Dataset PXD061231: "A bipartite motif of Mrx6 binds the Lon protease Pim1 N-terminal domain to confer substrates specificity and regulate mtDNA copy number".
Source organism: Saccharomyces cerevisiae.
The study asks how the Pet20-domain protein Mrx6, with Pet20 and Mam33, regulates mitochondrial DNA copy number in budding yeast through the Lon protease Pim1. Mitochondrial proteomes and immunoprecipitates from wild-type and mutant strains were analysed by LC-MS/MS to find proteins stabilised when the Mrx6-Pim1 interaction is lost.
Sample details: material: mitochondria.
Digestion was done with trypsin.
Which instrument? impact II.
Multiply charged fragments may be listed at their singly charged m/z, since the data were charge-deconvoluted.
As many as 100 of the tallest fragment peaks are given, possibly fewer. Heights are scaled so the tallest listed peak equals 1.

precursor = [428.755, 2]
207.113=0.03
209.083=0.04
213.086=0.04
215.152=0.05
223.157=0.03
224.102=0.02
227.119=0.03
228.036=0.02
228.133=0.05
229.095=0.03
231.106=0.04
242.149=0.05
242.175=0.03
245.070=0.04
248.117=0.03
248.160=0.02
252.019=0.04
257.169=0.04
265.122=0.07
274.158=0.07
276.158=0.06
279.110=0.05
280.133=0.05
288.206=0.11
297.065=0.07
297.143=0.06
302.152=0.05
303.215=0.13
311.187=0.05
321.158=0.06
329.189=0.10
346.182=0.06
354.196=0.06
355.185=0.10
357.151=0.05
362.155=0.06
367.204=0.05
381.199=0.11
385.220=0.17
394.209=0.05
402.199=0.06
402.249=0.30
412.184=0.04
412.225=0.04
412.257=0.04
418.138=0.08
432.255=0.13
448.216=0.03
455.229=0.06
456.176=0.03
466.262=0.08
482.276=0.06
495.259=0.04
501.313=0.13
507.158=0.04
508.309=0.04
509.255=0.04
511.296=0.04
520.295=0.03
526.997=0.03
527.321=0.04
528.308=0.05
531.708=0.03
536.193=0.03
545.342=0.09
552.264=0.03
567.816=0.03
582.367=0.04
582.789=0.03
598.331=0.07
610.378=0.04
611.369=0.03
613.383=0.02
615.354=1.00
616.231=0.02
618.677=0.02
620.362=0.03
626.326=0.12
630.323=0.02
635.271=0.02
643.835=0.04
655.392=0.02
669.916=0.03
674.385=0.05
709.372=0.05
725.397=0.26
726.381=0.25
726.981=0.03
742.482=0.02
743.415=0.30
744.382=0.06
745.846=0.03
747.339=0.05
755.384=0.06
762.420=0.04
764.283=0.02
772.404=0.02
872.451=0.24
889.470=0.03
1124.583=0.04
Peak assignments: 242.149 b2, 288.206 y2, 385.220 y3-NH3, 402.249 y3, 501.313 y4, 598.331 y5-NH3, 615.354 y5, 726.381 y6-NH3, 743.415 y6
Best candidate: LQNVNLR
Estimated confidence: 0.99
Formula: C36H65N13O11 | Calculated mass: 855.4926 Da | Protein: Protein MNE1 (MNE1, P24720) | Residues: 69-75 | Measured neutral mass: 855.495 Da